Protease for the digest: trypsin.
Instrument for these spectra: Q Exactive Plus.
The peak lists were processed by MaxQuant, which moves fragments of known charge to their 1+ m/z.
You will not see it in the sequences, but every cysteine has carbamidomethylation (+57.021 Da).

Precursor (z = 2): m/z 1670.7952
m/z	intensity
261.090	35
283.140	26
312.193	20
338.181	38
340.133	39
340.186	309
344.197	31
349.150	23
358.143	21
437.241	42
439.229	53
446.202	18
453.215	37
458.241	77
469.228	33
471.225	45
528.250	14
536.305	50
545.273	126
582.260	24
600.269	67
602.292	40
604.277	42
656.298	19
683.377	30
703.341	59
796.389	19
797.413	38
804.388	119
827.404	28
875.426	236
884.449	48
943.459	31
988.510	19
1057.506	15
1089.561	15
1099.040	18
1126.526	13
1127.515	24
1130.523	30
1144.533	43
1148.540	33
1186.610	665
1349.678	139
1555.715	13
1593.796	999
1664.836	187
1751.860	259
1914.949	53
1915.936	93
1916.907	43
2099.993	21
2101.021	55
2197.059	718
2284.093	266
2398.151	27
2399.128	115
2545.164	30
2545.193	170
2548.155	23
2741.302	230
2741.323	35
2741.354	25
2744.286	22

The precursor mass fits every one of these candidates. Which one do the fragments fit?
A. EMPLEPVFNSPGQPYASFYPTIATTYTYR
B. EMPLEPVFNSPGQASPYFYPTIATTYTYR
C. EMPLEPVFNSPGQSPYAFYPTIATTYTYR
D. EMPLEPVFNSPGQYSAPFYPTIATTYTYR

It's D: EMPLEPVFNSPGQYSAPFYPTIATTYTYR. Matches (b and y ions) = 26 for A, 26 for B, 26 for C and 28 for D.

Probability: 99%
Peak assignments: 261.09 = b2 | 283.14 = internal PGQ | 312.19 = internal PTI | 338.18 = y2 | 340.13 = b3-H2O | 340.19 = internal PLE | 344.20 = internal PVF | 349.15 = internal FNS | 358.14 = b3 | 437.24 = internal PLEP | 439.23 = y3 | 446.20 = internal FNSP | 453.22 = b4-H2O | 458.24 = internal PVFN | 471.23 = b4 | 536.31 = internal PLEPV | 545.27 = internal PVFNS | 582.26 = b5-H2O | 600.27 = b5 | 602.29 = y4 | 683.38 = internal PLEPVF | 703.34 = y5 | 796.39 = b7 | 804.39 = y6 | 875.43 = y7 | 943.46 = b8 | 988.51 = y8 | 1057.51 = b9 | 1089.56 = y9 | 1099.04 = y19²⁺ | 1126.53 = b10-H2O | 1127.52 = b10-NH3 | 1144.53 = b10 | 1186.61 = y10 | 1349.68 = y11 | 1593.80 = y13 | 1664.84 = y14 | 1751.86 = y15 | 2099.99 = y18 | 2197.06 = y19 | 2284.09 = y20 | 2398.15 = y21 | 2545.19 = y22 | 2741.32 = y24